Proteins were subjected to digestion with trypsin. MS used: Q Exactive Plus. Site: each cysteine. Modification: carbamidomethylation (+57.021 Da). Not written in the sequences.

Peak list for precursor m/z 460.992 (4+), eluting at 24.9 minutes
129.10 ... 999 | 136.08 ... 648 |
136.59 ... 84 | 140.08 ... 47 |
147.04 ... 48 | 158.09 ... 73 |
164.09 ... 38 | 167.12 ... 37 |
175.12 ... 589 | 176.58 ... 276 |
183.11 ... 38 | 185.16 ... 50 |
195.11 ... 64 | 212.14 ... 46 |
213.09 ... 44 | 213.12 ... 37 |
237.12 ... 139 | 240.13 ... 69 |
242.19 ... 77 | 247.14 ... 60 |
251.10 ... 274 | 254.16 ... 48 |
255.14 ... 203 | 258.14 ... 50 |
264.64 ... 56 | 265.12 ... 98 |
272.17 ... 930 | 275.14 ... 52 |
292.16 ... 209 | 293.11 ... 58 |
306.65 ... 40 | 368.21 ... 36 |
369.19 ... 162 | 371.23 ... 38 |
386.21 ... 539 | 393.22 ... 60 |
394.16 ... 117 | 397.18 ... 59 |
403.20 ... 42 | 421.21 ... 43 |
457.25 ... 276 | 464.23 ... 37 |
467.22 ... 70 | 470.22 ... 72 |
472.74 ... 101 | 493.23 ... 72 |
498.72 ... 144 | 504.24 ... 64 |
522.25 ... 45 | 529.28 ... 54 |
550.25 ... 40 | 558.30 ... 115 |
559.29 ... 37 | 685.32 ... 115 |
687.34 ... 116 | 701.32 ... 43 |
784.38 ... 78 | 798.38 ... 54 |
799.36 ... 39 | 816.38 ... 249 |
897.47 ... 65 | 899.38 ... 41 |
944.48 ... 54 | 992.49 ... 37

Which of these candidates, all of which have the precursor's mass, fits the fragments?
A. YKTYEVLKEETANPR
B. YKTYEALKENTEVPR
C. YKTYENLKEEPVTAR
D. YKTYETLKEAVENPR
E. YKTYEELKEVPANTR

(A)

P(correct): 0.95
Assigned peaks:
- 136.08: Imm-Y
- 136.59: y2++
- 158.09: y1-NH3
- 175.12: y1
- 237.12: internal TY-CO
- 240.13: internal KE-H2O
- 242.19: internal LK
- 254.16: y2-H2O
- 255.14: y2-NH3
- 258.14: internal KE
- 265.12: internal TY
- 272.17: y2
- 275.14: b2-NH3
- 292.16: b2
- 293.11: internal YE
- 368.21: y3-H2O
- 369.19: y3-NH3
- 371.23: internal LKE
- 386.21: y3
- 394.16: internal TYE
- 457.25: y4
- 464.23: y8-NH3++
- 472.74: y8++
- 493.23: internal TYEV
- 522.25: internal KTYE
- 529.28: y9++
- 558.30: y5
- 685.32: b5
- 687.34: y6
- 784.38: b6
- 798.38: y7-H2O
- 799.36: y7-NH3
- 816.38: y7
- 897.47: b7
- 944.48: y8